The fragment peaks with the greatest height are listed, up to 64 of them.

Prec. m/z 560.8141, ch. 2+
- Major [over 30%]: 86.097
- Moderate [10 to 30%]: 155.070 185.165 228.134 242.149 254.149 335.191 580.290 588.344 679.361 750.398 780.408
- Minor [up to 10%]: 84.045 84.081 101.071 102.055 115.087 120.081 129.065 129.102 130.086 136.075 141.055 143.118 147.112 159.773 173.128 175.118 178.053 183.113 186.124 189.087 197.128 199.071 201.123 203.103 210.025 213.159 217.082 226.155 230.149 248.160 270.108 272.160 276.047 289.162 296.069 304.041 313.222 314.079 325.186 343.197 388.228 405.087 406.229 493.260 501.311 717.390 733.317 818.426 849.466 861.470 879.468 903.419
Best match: [Carbamidomethyl]-TIKTSSGEIK [0.30]; alternatively KGELISTSSAK [0.15]
Different peptides fit this precursor.
Neutral mass: 1119.614 Da
Peak labels, assuming the first: Imm-L/I at 86.097, b2-18 at 254.149, b5 at 588.344, y1 at 147.112, y1-18 at 129.102, Imm-K-17 at 84.081, y8 at 849.466, b2 at 272.160, b4 at 501.311, Imm-E-18 at 84.045, y1-17 at 130.086, Imm-E at 102.055

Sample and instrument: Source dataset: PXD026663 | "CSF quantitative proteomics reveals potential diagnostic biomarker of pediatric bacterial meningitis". The sample analysed here came from Homo sapiens. Sample conditions: material: cerebrospinal fluid. Proteolysis: trypsin. Measurements were performed with Q Exactive as the instrument. These are deconvoluted peaks, so an ion of higher charge, the precursor included, can appear at its 1+ m/z.